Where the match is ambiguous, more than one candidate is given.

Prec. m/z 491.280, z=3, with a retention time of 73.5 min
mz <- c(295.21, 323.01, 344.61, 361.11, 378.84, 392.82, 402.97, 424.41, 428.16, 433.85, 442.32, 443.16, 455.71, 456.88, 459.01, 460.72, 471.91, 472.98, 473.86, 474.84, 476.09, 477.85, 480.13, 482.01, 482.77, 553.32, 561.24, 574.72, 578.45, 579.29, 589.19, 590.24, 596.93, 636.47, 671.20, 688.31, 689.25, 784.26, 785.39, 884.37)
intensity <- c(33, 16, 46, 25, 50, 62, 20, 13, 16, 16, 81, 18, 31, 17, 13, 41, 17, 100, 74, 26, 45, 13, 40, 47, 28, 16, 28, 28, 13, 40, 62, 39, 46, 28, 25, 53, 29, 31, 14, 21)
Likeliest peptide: VTDKNLLVIDWR
Assignment confidence: confident, 99%
Alternatives: none in contention
Elemental formula: C67H110N18O19
Theoretical neutral mass: 1470.8195 Da
Explained intensity: 42%
Backbone bonds with an ion: 6 of 11
Observed mass: 1470.818 Da
Peak assignments: y2 361.11 | y3 476.09 | y4 589.19 | y4^2 295.21 | y5 688.31 | y5^2 344.61 | y9^2 579.29 | y10^2 636.47 | b7 784.26 | b7^2 392.82 | b8^2 442.32 | b6 or y5-17 671.20 | y5 iso1 689.25 | b7 iso1 785.39

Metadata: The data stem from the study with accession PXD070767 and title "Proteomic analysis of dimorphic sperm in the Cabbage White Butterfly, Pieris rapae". Origin (species): Pieris rapae rapae. Sperm from ejaculatory duct separated by panning in PBS with protease inhibitor, pelleted; tryptic peptides on 50 cm PepMap C18, 240 min gradient, Orbitrap Fusion Lumos DDA positive mode, CID MS2; label-free quantification in Proteome Discoverer 2.4. The sample: health: wild-caught adult male. The enzyme used for digestion was trypsin. Mass spectrometer: Orbitrap Fusion Lumos. Fragmentation method: CID. Fragment tolerance: 0.5 m/z.